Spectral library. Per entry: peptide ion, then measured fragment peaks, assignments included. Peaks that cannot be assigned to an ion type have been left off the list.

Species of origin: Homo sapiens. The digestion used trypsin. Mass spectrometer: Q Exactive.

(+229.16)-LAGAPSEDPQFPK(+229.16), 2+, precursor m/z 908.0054
226.118: 6% internal GAP, 230.170: 100% tag ion, 315.259: 22% a1, 343.254: 28% b1, 376.277: 20% y1, 414.293: 8% b2,
429.163: 8% internal PSED, 443.318: 4% a3, 471.313: 27% b3, 473.329: 25% y2, 514.356: 10% a4, 542.350: 12% b4,
620.398: 5% y3, 730.442: 2% y4-18, 845.510: 13% y5, 970.508: 12% b8
Confidence in the match: 0.99

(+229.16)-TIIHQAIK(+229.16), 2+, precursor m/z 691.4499
110.071: 21% imm(H), 230.170: 100% tag ion, 303.222: 9% a1, 331.218: 22% b1, 376.276: 25% y1, 416.308: 7% a2,
444.303: 23% b2, 557.387: 14% b3, 560.397: 9% y3, 688.461: 7% y4, 694.443: 8% b4, 822.504: 4% b5,
825.510: 4% y5
Confidence in the match: 0.99

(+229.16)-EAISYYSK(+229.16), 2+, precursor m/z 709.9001
136.076: 16% imm(Y), 230.170: 100% tag ion, 331.219: 13% a1, 359.213: 32% b1, 376.276: 25% y1, 386.216: 6% y4-18^2,
402.256: 14% a2, 430.251: 33% b2, 463.309: 24% y2, 515.341: 14% a3, 543.336: 17% b3, 612.355: 5% b4-18,
626.373: 12% y3, 630.368: 15% b4, 765.439: 6% a5, 775.422: 5% b5-18, 789.437: 8% y4, 793.432: 8% b5,
876.469: 14% y5, 956.498: 5% b6, 989.556: 6% y6, 1060.591: 7% y7
Confidence in the match: 0.99

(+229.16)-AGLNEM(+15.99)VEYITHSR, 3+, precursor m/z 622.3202
102.055: 15% imm(E), 110.071: 67% imm(H), 136.076: 27% imm(Y), 175.119: 16% y1, 230.170: 91% tag ion, 239.114: 17% internal TH,
262.151: 13% y2, 273.213: 8% a1, 301.207: 10% b1, 358.229: 34% b2, 382.184: 13% y3-17, 399.211: 10% y3,
443.318: 15% a3, 471.313: 42% b3, 483.231: 9% y4-17, 500.258: 31% y4, 557.361: 7% a4, 585.355: 65% b4,
613.342: 24% y5, 686.404: 25% a5, 697.374: 6% b5-17, 714.398: 100% b5, 776.404: 46% y6, 797.435: 17% b6-64,
861.433: 22% b6, 887.437: 9% y7-18, 905.447: 43% y7, 1004.516: 17% y8
Confidence in the match: 0.99

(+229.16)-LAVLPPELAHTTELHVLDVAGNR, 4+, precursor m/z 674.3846
110.071: 100% imm(H), 209.103: 8% internal AH, 227.103: 9% internal PE, 230.170: 33% tag ion, 239.114: 6% internal HT, 251.150: 5% internal LH,
315.259: 5% a1, 324.156: 11% internal PPE, 343.255: 14% b1, 400.194: 5% y4-17, 414.292: 45% b2, 417.221: 11% y4,
469.205: 5% internal HTTE, 485.365: 9% a3, 508.279: 5% internal PPELA, 513.361: 85% b3, 516.289: 42% y5, 626.445: 83% b4,
631.316: 27% y6, 744.401: 40% y7, 792.453: 6% b13-18^2, 843.468: 23% y8, 949.592: 8% b7, 980.528: 14% y9,
1093.609: 8% y10, 1133.716: 5% b9, 1323.711: 5% y12, 1561.807: 5% y14, 1601.911: 9% b13, 1715.002: 6% b14
Confidence in the match: 0.99